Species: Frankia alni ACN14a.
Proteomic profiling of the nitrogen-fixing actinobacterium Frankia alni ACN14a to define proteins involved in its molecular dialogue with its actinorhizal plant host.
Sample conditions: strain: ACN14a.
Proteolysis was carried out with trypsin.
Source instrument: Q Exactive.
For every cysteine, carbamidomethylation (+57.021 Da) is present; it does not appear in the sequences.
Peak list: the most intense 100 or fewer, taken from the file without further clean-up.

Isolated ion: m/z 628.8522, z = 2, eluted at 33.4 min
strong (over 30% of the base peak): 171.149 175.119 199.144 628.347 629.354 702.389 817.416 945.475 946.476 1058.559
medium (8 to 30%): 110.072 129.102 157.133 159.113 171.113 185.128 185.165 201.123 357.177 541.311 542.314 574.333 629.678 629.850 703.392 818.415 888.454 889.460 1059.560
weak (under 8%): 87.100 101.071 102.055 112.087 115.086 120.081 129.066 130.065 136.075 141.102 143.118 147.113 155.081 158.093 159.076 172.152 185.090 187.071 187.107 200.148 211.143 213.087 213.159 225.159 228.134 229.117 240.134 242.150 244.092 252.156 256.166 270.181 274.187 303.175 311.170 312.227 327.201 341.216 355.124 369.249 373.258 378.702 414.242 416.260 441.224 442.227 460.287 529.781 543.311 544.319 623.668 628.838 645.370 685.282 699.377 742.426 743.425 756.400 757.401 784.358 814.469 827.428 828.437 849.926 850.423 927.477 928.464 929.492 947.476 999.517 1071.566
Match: VVIGADGANSVVR
Conf.: almost certain
Modifications: none | Molecular formula: C53H93N17O18 | Calculated mass: 1255.6884 Da | Mass error: +1.1 ppm | Matched intensity: 64% | Bond coverage: 11 of 12 | Order taken from the database: none
Identified fragments:
175.12	y1+
274.19	y2+
373.26	y3+
460.29	y4+
574.33	y5+
645.37	y6+
702.39	y7+
817.42	y8+
888.45	y9+
945.48	y10+
1058.56	y11+
529.78	y11++
199.14	b2+
312.23	b3+
369.25	b4+
158.09	y1-NH3+
171.15	a2+
101.07	internal GA-CO
129.07	internal GA
143.12	internal IG-CO
159.08	internal AD-CO
159.11	internal SV-CO
171.11	internal IG
185.17	internal VI-CO
187.07	internal AD
187.11	internal SV
213.16	internal VI
242.15	internal IGA
244.09	internal GAD
270.18	internal VIG
341.22	internal VIGA
357.18	internal IGAD
112.09	imm R-NH3
172.15	a2+ M+1
200.15	b2+ M+1
703.39	y7+ M+1
818.42	y8+ M+1
889.46	y9+ M+1
946.48	y10+ M+1
947.48	y10+ M+2
1059.56	y11+ M+1
Probably mixed in: ALAADASLPPATR, 2+, precursor 627.35. Ions: b2+ 185.13, b3+ 256.17, b4+ 327.20, b5+ 442.23, y5+ 541.31